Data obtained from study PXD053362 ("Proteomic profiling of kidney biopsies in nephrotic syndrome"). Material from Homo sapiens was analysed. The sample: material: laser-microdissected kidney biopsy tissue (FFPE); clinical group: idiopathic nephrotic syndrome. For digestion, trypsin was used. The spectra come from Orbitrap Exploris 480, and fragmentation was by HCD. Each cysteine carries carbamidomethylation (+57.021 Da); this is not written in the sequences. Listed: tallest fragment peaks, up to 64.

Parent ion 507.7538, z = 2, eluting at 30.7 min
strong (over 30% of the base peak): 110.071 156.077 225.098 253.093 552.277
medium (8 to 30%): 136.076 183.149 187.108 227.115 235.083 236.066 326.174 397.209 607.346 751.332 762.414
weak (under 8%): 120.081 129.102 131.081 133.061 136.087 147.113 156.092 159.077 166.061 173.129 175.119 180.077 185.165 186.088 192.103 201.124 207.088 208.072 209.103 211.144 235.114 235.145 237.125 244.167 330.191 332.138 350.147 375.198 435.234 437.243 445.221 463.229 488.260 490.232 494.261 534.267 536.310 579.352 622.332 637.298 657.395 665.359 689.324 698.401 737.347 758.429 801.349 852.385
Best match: DHPLPEVAH
Confidence in the match: confident
Mods: none
Formula: C45H67N13O14
Bond coverage: 6 of 8
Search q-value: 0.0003
Source protein: Cytochrome c oxidase subunit 4 isoform 1, mitochondrial (COX4I1, P13073)
Species: Homo sapiens
Measured neutral mass: 1013.493 Da
Termini: one end was not made by the enzyme
Stretches of unproven order: D1-H2, P5-E6
Labelled peaks: 253.093 -> b2; 156.077 -> y1; 552.277 -> y5; 225.098 -> a2; 110.071 -> immonium H; 762.414 -> y7; 227.115 -> y2; 397.209 -> internal PEVA; 235.083 -> b2-18; 183.149 -> internal PL-28; 607.346 -> internal PLPEVA; 463.229 -> b4; 350.147 -> b3; 211.144 -> internal PL; 536.310 -> internal PLPEV; 689.324 -> b6; 435.234 -> a4; 665.359 -> y6; 534.267 -> y5-18; 445.221 -> b4-18; 209.103 -> y2-18; 332.138 -> b3-18